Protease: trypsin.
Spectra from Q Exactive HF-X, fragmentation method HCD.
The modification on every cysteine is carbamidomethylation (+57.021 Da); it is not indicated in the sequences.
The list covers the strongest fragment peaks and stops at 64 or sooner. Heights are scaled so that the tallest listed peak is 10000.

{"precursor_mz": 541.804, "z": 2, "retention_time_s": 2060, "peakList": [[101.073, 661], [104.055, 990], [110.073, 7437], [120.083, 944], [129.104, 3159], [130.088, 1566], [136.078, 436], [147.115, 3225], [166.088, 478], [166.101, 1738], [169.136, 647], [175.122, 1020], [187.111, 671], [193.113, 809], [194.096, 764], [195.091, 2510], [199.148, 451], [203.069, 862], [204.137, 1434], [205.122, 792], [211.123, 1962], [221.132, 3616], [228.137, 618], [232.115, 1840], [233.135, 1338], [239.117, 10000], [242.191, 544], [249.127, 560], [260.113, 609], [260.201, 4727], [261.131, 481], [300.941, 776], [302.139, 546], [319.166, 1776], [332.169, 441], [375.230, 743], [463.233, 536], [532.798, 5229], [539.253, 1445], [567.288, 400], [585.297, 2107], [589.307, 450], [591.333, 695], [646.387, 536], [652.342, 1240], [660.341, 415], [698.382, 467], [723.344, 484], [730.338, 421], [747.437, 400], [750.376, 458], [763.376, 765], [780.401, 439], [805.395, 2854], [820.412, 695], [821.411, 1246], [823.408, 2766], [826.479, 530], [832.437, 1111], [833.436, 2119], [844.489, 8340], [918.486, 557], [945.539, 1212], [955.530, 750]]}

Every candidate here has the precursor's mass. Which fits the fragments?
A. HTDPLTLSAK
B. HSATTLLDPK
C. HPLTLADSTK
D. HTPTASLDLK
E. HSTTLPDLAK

D; HTPTASLDLK. Per candidate, the matched b and y ions number 4 for A, 2 for B, 3 for C, 9 for D and 3 for E.

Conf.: very strong, 99%
Identified fragments:
| m/z | ion |
|---|---|
| 110.073 | Imm-H |
| 129.104 | y1-H2O |
| 130.088 | y1-NH3 |
| 147.115 | y1 |
| 211.123 | a2 |
| 239.117 | b2 |
| 242.191 | y2-H2O |
| 260.201 | y2 |
| 375.230 | y3 |
| 532.798 | parent-H2O^2 |
| 585.297 | internal PTASLD |
| 646.387 | y6 |
| 747.437 | y7 |
| 805.395 | b8-H2O |
| 823.408 | b8 |
| 826.479 | y8-H2O |
| 844.489 | y8 |
| 918.486 | b9-H2O |
| 945.539 | y9 |